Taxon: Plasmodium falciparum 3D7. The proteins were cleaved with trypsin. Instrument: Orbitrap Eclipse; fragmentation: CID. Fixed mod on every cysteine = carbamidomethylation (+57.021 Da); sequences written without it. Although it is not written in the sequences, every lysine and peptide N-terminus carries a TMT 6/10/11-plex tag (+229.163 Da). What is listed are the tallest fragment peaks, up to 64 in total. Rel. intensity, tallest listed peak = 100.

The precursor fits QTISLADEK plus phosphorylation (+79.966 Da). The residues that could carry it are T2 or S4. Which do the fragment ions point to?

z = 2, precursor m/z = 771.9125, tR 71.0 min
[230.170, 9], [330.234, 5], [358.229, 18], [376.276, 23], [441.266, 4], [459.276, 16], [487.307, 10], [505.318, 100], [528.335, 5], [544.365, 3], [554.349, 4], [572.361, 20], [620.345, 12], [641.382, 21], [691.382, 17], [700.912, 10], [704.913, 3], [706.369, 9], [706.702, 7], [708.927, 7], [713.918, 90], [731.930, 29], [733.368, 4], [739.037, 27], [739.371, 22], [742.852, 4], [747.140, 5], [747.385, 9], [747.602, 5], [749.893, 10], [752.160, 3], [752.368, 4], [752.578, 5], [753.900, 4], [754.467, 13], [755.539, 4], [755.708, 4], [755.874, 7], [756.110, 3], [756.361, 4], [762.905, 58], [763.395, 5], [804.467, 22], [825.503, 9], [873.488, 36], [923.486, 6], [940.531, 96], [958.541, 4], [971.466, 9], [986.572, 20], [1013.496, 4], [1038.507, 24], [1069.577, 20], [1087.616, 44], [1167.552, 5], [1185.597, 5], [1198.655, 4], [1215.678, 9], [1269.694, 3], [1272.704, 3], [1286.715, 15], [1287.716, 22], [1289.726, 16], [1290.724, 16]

The site is S4: QTIS[Phospho]LADEK. It is S4, and not T2, that fits b2 at 459.276, b3 at 572.361 and y6 at 971.466.

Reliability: 99%
Peak annotations:
y2	505.318
b7-H3PO4	940.531
parent-H2O++	762.905
y8-H3PO4	1087.616
y6-H3PO4	873.488
b7	1038.507
y1	376.276
y5	804.467
b4-H3PO4	641.382
y7-H3PO4	986.572
b8-H3PO4	1069.577
b3	572.361
b1	358.229
y4	691.382
b2	459.276
b5-H3PO4	754.467
y3	620.345
y2-H2O	487.307
y6	971.466
whole tag	230.170
b6-H3PO4	825.503
b6	923.486
parent-NH3++	763.395
b8	1167.552
y8	1185.597
a1	330.234
b3-H2O	554.349
b2-H2O	441.266
a3	544.365